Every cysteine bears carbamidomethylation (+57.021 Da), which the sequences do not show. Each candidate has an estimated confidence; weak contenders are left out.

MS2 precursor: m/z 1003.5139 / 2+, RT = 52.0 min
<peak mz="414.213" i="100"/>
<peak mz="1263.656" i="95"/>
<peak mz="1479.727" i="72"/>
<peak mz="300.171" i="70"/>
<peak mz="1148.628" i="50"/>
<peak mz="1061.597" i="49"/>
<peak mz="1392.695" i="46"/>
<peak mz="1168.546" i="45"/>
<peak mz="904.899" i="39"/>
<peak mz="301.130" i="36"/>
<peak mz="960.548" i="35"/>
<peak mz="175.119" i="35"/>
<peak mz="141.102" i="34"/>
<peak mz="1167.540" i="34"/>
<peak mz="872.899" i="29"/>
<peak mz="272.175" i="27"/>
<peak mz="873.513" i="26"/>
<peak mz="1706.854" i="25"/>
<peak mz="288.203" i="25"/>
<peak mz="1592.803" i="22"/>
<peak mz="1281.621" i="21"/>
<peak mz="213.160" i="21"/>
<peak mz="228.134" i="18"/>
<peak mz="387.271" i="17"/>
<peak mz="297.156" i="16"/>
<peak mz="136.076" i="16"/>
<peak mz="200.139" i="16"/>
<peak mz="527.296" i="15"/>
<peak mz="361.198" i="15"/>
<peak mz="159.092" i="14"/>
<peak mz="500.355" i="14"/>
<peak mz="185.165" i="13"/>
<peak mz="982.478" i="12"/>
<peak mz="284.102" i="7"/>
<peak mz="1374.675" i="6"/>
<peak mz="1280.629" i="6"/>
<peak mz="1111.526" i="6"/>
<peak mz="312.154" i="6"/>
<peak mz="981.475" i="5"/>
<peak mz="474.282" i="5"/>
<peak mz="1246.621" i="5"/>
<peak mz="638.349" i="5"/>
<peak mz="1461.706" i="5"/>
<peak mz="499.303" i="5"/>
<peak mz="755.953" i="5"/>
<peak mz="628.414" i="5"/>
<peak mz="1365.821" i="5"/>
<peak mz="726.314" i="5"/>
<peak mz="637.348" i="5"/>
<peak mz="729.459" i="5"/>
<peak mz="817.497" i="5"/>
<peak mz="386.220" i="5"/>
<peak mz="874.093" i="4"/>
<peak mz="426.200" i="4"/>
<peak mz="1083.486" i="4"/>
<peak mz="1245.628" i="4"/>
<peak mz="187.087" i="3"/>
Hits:
#1 IWNLSEN[Deamidated]STSGSTQLVLR	very strong, 99%
Calculated monoisotopic mass: 2005.0116 Da | Matched intensity: 72% | Bond coverage: 15 of 17 | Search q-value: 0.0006 | Protein's organism: Homo sapiens | Order taken from the database: I1-W2, G11-S12
Ion assignments: {"159.092": "Imm-W", "175.119": "y(1)", "185.165": "int. LV-28", "200.139": "int. NL-28", "213.160": "int. LV", "228.134": "int. NL", "272.175": "a(2)", "288.203": "y(2)", "300.171": "b(2)", "301.130": "int. WN", "386.220": "a(3)", "387.271": "y(3)", "414.213": "b(3)", "499.303": "a(4)", "500.355": "y(4)", "527.296": "b(4)", "628.414": "y(5)", "729.459": "y(6)", "873.513": "y(8)", "960.548": "y(9)", "1061.597": "y(10)", "1148.628": "y(11)", "1246.621": "y(12)-17", "1263.656": "y(12)", "1374.675": "y(13)-18", "1392.695": "y(13)", "1461.706": "y(14)-18", "1479.727": "y(14)", "1592.803": "y(15)", "1706.854": "y(16)"}

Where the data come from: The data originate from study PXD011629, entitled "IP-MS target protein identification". Experimental condition: material: SDS-PAGE gel band of immunoprecipitate; treatment: immunoprecipitation with monoclonal antibody; extract: antibody pull-down, in-gel digest. Proteins were cut into peptides with trypsin. Precursors were fragmented using HCD.